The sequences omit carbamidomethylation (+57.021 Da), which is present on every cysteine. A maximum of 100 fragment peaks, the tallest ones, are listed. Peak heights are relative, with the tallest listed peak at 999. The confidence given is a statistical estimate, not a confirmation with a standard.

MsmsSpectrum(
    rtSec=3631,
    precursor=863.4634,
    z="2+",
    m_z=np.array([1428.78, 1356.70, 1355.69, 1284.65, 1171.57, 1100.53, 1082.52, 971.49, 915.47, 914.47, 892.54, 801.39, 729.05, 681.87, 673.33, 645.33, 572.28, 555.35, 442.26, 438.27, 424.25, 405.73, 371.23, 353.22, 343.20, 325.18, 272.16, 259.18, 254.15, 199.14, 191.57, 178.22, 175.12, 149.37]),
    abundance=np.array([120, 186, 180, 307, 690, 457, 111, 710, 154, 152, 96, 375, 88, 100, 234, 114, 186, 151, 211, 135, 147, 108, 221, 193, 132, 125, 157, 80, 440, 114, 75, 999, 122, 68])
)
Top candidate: ATVVALAEGLQTSFYR
ID confidence: almost certain
Mods: none; Formula: C78H124N20O24; Precursor error: +1.5 ppm; Bonds covered: 11 of 15; Protein: O-methyltransferase, putative (MSMEG_5173, A0R2N1); Species: Mycolicibacterium smegmatis; Observed mass: 1724.912 Da
Matched peaks:
- y1+, 175.12
- internal VV, 199.14
- b3-H2O+, 254.15
- b3+, 272.16
- internal LQT-H2O, 325.18
- internal LQT, 343.20
- b4-H2O+, 353.22
- b4+, 371.23
- b5-H2O+, 424.25
- b5+, 442.26
- b6+, 555.35
- y4+, 572.28
- y5+, 673.33
- y6+, 801.39
- y7+, 914.47
- y7+ 13C, 915.47
- y8+, 971.49
- y9-H2O+, 1082.52
- y9+, 1100.53
- y10+, 1171.57
- y11+, 1284.65
- y12+, 1355.69
- y12+ 13C, 1356.70

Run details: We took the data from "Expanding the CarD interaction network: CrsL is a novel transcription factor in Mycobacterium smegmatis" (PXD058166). Sample: Mycolicibacterium smegmatis. Conditions of this sample: material: cells; genotype: ApeB-FLAG; treatment: anhydrotetracycline induction; dose: 10 ng/mL anhydrotetracycline; time: stationary phase (24 h); medium: Middlebrook 7H9 with 0.2% glycerol and 0.05% Tween 80; extract: anti-FLAG immunoprecipitation eluate. The peptides result from digestion with trypsin. Tandem mass spectra were obtained on Orbitrap Fusion Lumos by means of HCD fragmentation.